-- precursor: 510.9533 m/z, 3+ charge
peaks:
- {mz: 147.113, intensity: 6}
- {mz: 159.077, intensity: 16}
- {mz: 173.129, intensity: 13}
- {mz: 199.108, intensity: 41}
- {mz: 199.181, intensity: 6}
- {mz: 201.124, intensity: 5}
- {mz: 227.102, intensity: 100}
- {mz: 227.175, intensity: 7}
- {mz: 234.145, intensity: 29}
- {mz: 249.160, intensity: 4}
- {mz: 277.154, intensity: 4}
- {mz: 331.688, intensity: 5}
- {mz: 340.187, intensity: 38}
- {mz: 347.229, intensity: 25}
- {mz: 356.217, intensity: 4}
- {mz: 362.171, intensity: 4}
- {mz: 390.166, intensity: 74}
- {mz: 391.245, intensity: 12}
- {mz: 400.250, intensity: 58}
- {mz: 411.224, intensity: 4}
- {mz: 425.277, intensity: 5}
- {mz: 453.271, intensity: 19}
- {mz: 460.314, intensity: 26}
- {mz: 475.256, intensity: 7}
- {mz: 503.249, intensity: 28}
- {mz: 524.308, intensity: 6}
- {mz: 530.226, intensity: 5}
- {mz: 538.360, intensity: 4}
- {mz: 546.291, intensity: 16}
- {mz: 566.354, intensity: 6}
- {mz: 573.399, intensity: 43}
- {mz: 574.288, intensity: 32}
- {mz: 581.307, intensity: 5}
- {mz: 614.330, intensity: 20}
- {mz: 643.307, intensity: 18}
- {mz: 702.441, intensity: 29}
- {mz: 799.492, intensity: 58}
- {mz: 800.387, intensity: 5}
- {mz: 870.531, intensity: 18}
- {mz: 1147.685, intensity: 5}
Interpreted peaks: [(147.113, "y1+"), (234.145, "y2+"), (347.229, "y3+"), (460.314, "y4+"), (573.399, "y5+"), (702.441, "y6+"), (799.492, "y7+"), (400.250, "y7++"), (870.531, "y8+"), (159.077, "b2+"), (391.245, "y7-H2O++"), (530.226, "b5-H2O+"), (643.307, "b6-H2O+"), (173.129, "int(LS-CO)"), (199.108, "int(TP)"), (199.181, "int(II-CO)"), (201.124, "int(LS)"), (227.102, "int(PE)"), (227.175, "int(II)"), (249.160, "int(YL-CO)"), (277.154, "int(YL)"), (340.187, "int(PEI)"), (356.217, "int(EII)"), (390.166, "int(PEY)"), (411.224, "int(LAPE)"), (453.271, "int(PEII)"), (503.249, "int(PEYL)"), (566.354, "int(PEIIL)"), (574.288, "int(PEYLA)")]
Likeliest peptide: GTPEYLAPEIILSK (99%)
Elemental formula: C71H115N15O22
Theoretical neutral mass: 1529.8341 Da
Share of listed intensity explained: 90%
Bond coverage: 9 of 13
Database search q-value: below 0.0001

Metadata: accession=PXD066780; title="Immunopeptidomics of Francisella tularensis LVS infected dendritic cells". No enzymatic digestion preceded the measurement of these peptides. The experiment used Q Exactive as its mass spectrometer.